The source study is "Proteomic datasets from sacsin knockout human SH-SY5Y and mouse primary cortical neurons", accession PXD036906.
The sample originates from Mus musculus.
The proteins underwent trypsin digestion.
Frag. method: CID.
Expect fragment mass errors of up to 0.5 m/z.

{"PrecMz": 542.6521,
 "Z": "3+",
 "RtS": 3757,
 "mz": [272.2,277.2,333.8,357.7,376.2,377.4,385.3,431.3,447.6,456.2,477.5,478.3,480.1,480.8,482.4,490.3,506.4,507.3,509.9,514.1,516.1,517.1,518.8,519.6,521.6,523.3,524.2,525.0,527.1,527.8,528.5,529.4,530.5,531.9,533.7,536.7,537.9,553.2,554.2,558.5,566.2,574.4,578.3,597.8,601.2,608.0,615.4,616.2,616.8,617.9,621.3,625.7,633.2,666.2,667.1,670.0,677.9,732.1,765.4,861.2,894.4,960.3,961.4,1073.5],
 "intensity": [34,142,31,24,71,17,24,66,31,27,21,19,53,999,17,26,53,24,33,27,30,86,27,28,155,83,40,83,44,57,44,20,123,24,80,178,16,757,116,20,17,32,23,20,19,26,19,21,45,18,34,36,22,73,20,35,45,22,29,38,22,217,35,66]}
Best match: (+229.16)-TGGSTVEVIPALPR [99%]
Chemical formula: C69[13C]4H125N18[15N]O22
Calculated mass: 1624.9351 Da
Bond coverage: 8 of 13
Species: Mus musculus
Fragment matches:
- 456.2: y4
- 553.2: y5
- 277.2: y5++
- 666.2: y6
- 765.4: y7
- 894.4: y8
- 447.6: y8++
- 633.2: b5
- 732.1: b6
- 861.2: b7
- 960.3: b8
- 480.8: b8++
- 1073.5: b9
- 621.3: b11++
- 677.9: b12++
- 514.1: b4-H2O
- 536.7: prec-H2O+++
- 554.2: y5 13C
- 667.1: y6 13C
- 961.4: b8 13C